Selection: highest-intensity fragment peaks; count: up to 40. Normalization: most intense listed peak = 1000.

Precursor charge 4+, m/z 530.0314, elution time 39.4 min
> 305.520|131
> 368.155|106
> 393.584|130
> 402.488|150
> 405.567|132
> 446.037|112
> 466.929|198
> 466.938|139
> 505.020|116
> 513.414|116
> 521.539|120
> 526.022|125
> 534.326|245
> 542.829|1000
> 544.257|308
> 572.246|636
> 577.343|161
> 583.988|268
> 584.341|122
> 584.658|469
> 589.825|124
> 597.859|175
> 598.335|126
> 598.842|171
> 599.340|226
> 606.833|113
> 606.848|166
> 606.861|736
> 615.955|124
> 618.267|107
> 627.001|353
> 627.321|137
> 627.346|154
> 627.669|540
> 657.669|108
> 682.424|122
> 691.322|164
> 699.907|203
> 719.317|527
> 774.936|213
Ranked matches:
1. THEGFFWQGLWQRLRR (90%)
Modified residues: none; Chemical formula: C99H141N31O22; Calculated mass: 2116.0867 Da; Precursor mass error: +4.6 ppm; Matched intensity: 54%; Bonds covered: 7 of 15; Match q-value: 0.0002; Residues the ladder does not order: T1-H2, G4-F5, G9-L10, W11-R16
Fragment annotation:
305.52 → y6^3+
368.16 → b3
466.94 → y10^3+
542.83 → y8^2+
544.26 → a5
572.25 → b5
583.99 → y13^3+
598.34 → y9-17^2+
598.84 → y9-17^2+ M+1
599.34 → y9-17^2+ M+2
606.86 → y9^2+
627.00 → y14^3+
691.32 → a6
699.91 → y10^2+
719.32 → b6

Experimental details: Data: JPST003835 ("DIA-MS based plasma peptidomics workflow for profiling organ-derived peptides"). Origin (species): Mus musculus. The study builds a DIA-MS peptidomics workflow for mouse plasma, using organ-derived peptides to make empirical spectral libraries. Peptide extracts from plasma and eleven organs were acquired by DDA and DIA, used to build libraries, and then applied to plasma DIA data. Conditions of this sample: material: liver; extract: endogenous peptide extract. A protease was not used on the sample before the peptides were measured. Data were collected on timsTOF HT.